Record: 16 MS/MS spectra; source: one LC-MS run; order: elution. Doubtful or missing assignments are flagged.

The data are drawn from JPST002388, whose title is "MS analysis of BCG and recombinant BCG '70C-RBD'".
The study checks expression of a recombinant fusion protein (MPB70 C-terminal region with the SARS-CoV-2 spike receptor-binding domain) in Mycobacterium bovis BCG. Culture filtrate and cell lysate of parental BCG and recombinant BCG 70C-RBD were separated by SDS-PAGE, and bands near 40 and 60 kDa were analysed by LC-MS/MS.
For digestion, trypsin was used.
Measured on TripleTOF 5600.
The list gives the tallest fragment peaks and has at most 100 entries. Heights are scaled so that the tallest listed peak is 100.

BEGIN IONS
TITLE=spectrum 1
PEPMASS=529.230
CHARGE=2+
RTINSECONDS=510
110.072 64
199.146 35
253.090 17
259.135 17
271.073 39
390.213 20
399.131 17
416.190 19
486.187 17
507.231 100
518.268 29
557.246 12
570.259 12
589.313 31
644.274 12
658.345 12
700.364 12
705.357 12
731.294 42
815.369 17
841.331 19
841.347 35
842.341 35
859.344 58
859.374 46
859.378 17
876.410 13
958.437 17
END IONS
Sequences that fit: none found
Measured neutral mass: 1056.445 Da

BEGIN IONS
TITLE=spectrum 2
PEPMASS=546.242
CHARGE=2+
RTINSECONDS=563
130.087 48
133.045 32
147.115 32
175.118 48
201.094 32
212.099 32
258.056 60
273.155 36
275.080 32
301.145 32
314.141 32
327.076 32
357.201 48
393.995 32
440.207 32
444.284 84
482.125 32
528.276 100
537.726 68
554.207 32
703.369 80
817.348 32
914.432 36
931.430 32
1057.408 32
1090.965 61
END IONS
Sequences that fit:
  C[Carbamidomethyl]NNGSDPTVK: 0.95
Mods: carbamidomethylation on C1
Molecular formula: C42H70N14O18S
Measured neutral mass: 1090.469 Da
Peaks accounted for: y4 444.284, y7 703.369, prec-NH3^2 537.726, b2-NH3 258.056, y1-NH3 130.087, y9-NH3 914.432, a1 133.045, y1 147.115, b2 275.080, internal-DPT 314.141, y9 931.430

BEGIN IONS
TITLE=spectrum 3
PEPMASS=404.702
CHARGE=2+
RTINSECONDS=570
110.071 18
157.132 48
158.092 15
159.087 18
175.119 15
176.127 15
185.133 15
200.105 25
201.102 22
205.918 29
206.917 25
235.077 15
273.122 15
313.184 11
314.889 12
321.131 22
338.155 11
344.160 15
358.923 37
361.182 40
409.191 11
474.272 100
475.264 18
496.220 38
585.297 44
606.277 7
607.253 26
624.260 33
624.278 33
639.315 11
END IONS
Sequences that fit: not identified
Measured neutral mass: 807.389 Da

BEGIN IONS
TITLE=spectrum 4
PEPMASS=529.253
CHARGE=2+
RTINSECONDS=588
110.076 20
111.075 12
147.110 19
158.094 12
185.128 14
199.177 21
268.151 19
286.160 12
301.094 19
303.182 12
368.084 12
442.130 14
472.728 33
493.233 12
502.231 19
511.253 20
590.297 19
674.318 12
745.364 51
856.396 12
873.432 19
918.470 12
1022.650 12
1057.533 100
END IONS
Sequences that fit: no confident match
Measured neutral mass: 1056.491 Da

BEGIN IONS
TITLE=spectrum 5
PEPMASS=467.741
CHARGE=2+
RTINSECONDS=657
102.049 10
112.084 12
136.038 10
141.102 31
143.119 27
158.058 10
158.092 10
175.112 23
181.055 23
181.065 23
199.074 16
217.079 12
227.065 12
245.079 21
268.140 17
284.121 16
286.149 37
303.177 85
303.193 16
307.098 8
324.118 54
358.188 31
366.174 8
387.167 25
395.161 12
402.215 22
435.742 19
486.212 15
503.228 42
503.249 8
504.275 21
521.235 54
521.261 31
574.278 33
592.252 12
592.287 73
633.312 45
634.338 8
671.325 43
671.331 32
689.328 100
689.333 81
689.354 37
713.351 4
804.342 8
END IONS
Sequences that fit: unassigned
Measured neutral mass: 933.467 Da

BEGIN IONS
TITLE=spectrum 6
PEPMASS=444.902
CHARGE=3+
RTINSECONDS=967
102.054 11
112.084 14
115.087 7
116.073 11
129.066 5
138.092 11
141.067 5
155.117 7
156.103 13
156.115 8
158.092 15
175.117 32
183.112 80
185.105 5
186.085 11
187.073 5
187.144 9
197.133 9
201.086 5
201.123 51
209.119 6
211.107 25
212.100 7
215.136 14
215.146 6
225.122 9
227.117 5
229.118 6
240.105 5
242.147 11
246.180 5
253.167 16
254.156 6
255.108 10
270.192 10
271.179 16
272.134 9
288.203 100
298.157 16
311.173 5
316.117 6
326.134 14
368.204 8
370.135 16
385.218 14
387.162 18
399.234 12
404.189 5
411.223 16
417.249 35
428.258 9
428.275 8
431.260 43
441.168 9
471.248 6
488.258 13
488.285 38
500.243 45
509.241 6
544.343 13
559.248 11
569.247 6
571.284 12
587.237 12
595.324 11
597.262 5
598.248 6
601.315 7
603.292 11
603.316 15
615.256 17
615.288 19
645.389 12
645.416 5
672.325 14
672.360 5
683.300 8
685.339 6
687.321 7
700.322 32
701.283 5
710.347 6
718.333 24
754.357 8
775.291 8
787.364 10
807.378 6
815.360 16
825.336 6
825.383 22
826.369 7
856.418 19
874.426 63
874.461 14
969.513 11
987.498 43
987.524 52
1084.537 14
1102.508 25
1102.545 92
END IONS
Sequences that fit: unknown
Measured neutral mass: 1331.684 Da

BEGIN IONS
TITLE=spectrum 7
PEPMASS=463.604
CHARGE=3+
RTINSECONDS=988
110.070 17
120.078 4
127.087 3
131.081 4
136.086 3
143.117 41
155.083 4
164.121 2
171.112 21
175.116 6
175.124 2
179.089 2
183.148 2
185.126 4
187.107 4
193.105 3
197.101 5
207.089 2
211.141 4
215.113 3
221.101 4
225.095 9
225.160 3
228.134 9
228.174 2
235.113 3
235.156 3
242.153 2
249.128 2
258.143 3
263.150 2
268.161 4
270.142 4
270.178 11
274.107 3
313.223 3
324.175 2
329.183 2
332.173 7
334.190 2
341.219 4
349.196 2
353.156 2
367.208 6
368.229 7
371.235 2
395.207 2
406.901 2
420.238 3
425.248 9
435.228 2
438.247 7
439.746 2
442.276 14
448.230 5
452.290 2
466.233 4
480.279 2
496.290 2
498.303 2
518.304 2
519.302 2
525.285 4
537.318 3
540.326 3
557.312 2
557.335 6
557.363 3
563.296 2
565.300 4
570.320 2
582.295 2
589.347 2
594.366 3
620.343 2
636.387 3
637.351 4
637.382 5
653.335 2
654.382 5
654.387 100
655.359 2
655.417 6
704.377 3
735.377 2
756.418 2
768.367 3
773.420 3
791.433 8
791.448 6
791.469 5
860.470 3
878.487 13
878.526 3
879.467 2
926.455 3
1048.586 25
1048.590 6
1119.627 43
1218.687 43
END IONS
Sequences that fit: unknown
Measured neutral mass: 1387.790 Da

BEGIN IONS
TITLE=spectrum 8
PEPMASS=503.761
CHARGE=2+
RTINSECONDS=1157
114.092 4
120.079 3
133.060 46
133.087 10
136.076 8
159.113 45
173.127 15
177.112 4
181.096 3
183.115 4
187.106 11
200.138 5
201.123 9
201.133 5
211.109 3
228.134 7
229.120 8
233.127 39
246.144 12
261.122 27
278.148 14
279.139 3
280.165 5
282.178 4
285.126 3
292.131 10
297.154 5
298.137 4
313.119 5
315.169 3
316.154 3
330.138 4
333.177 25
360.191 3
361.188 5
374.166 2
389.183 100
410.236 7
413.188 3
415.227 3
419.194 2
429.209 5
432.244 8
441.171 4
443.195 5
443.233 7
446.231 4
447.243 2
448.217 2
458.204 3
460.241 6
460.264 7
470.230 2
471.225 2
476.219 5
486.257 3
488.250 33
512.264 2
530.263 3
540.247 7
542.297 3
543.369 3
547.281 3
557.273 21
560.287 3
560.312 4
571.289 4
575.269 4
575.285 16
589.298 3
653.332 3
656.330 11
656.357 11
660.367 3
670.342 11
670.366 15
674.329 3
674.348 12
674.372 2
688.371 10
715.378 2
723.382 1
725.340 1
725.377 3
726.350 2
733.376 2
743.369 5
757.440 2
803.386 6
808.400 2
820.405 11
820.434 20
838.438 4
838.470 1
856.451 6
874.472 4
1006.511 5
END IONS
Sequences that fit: unassigned
Measured neutral mass: 1005.507 Da

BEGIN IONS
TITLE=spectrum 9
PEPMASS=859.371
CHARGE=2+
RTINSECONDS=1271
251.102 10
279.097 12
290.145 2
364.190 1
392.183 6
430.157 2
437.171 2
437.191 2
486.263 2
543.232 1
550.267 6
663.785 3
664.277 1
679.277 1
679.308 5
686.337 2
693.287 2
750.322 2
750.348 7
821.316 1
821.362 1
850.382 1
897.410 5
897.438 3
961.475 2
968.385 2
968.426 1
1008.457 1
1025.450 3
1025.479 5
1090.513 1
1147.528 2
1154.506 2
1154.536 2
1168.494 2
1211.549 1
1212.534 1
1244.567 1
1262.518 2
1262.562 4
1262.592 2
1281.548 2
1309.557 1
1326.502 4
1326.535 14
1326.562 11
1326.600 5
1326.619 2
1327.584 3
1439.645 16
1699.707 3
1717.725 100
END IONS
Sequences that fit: no confident match
Measured neutral mass: 1716.727 Da
Some peaks fit a peptide that may have been co-isolated: DYINGEQFAELM[Oxidation]DR, charge 2, m/z 858.88; its peaks: b2 279.097, y2 290.145, b3 392.183, y4 550.267, y5 679.308, y6 750.348, y7 897.410, y8 1025.479, y9 1154.506, y10 1211.549

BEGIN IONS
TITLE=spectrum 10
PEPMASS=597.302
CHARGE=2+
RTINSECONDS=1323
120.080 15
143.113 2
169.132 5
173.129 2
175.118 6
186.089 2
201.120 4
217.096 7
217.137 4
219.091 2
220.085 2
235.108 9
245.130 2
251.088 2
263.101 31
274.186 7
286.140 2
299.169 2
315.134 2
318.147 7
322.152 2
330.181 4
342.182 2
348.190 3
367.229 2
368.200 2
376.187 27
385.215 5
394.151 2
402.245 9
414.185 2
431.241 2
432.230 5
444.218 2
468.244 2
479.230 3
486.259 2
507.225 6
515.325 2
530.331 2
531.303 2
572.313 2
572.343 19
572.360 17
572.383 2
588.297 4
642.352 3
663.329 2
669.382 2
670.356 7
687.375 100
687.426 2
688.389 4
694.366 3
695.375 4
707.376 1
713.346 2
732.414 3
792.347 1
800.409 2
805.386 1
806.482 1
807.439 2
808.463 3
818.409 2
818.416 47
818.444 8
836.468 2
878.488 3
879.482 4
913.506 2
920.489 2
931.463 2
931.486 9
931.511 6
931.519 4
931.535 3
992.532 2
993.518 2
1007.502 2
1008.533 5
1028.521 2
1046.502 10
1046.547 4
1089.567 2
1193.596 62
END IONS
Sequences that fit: none found
Measured neutral mass: 1192.589 Da
Some peaks fit a peptide that may have been co-isolated: FDLMNGIQVR, charge 2, m/z 596.81; its peaks: y1 175.118, b2 263.101, y2 274.186, b3 376.187, y3 402.245, b4 507.225, y4 515.325, y5 572.360

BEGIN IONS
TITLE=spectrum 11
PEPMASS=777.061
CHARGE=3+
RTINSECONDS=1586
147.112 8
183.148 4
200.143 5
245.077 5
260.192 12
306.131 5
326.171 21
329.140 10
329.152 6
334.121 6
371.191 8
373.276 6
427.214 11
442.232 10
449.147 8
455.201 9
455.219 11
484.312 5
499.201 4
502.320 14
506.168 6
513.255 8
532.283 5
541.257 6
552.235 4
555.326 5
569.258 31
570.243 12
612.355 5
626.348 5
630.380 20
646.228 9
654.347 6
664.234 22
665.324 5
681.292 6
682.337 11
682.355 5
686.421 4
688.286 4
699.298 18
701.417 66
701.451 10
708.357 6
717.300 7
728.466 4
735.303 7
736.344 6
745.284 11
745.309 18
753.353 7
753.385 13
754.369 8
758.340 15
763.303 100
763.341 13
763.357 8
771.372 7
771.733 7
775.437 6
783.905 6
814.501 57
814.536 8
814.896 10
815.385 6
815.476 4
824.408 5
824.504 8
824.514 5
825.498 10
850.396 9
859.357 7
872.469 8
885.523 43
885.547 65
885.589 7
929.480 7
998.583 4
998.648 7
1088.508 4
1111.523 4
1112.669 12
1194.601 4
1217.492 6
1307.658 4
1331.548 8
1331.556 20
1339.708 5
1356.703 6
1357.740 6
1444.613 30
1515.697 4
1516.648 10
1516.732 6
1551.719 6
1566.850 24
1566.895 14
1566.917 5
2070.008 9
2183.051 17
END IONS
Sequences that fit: no peptide assigned
Measured neutral mass: 2328.161 Da

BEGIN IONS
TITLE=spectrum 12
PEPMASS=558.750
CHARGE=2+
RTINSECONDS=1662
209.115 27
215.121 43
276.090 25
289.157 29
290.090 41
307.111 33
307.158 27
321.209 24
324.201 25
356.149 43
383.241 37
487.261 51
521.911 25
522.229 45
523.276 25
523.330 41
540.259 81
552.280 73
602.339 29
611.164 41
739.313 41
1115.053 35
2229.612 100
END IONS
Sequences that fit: no peptide assigned
Measured neutral mass: 1115.485 Da

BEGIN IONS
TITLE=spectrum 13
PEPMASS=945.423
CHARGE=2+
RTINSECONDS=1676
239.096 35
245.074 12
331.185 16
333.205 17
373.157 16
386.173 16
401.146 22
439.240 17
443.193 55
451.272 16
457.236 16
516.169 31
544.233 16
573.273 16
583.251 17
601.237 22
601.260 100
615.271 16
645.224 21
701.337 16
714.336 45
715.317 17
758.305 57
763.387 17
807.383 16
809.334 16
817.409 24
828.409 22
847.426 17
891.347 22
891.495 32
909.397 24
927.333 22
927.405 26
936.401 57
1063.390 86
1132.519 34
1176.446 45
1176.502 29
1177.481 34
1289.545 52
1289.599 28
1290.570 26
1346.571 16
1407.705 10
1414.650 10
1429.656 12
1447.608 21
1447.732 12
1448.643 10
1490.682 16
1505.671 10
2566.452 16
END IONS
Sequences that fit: unknown
Measured neutral mass: 1888.831 Da

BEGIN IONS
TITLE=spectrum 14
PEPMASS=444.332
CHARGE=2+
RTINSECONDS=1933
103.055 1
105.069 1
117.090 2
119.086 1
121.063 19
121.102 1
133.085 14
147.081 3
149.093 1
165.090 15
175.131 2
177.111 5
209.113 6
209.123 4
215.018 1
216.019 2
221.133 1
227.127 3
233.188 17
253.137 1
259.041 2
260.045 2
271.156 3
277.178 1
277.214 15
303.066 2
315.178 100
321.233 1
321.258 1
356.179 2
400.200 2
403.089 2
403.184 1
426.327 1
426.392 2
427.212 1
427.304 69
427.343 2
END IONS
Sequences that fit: none found
Measured neutral mass: 886.649 Da

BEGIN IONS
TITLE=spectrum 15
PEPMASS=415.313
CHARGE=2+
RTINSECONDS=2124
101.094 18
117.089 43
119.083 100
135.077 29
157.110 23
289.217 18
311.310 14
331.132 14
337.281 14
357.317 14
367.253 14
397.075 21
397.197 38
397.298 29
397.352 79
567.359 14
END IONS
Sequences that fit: unknown
Measured neutral mass: 828.611 Da

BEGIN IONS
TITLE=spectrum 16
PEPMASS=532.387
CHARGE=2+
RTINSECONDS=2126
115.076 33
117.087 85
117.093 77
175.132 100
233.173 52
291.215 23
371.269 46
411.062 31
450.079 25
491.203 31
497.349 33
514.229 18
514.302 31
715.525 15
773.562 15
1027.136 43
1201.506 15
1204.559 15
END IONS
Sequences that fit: no peptide assigned
Measured neutral mass: 1062.759 Da